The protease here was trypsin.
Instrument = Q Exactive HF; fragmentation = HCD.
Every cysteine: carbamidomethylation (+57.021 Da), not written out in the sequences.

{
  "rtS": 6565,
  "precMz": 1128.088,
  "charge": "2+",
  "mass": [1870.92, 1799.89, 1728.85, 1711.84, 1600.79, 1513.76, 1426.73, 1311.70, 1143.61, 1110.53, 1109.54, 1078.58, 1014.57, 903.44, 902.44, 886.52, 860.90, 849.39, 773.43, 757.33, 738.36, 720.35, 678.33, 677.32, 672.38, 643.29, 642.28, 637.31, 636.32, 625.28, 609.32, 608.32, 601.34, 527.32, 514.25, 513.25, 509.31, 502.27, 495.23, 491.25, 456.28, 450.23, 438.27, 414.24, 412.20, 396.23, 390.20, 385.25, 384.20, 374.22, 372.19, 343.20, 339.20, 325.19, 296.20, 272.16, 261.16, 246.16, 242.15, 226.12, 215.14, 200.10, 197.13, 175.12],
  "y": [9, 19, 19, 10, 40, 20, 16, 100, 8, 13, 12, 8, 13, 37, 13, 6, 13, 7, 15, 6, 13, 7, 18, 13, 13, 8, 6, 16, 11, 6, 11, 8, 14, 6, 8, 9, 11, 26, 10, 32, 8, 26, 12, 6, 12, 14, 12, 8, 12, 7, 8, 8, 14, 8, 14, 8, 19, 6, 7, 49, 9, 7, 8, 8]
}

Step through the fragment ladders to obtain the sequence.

Precursor at m/z 1128.088 and 2+, hence neutral mass 2254.161 Da.

The y-ion series, read from the C-terminus, with a start of 19.018 (water plus a proton):
y1 175.12: +156.10 = R
y2 246.16: +71.04 = A
y3 374.22: +128.06 = Q
y4 502.27: +128.05 = Q
y5 601.34: +99.07 = V
y6 672.38: +71.04 = A
y7 773.43: +101.05 = T
y8 886.52: +113.09 = L/I
y9 1014.57: +128.05 = Q
y10 1143.61: +129.04 = E
y12 1311.70: +168.09 = a gap (could be A + P, in either order)
y13 1426.73: +115.03 = D
y14 1513.76: +87.03 = S
y15 1600.79: +87.03 = S
y16 1728.85: +128.06 = Q
y17 1799.89: +71.04 = A
y18 1870.92: +71.03 = A
End of the y ladder to MH+: 384.25 = unidentified residues

Start at 1.007 (a proton) and follow the b series from the N-terminus:
b2 215.14: +214.13 = a gap (could be L/I + T, in either order)
b? 456.28: +241.14 = a gap (could be L/I + Q, in either order)
b? 527.32: +71.04 = A

Between the cleavages of b 215.14 and y 1870.92, by the precursor mass: 170.12 = a gap (could be A + V, or G + L/I, in either order)

Together the steps give [gap 214.13][gap 170.12]AAQSSD[gap 168.09]EQLTAVQQAR, with each open stretch written as its mass. Any L could be I.

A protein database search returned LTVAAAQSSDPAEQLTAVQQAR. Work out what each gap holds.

214.13 = LT (calculated 214.132)
170.12 = VA (calculated 170.106)
168.09 = PA (calculated 168.090)
Peptide mass: 2254.155 Da (calculated).

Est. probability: 99%
Peak labels:
175.12  y1
197.13  b2-H2O
200.10  internal AQ
215.14  b2
242.15  internal QL
246.16  y2
272.16  internal TVA
296.20  b3-H2O
325.19  internal QLT-H2O
343.20  internal QLT
374.22  y3
414.24  internal QLTA
438.27  b5-H2O
456.28  b5
502.27  y4
509.31  b6-H2O
527.32  b6
601.34  y5
672.38  y6
773.43  y7
886.52  y8
1014.57  y9
1143.61  y10
1311.70  y12
1426.73  y13
1513.76  y14
1600.79  y15
1711.84  y16-NH3
1728.85  y16
1799.89  y17
1870.92  y18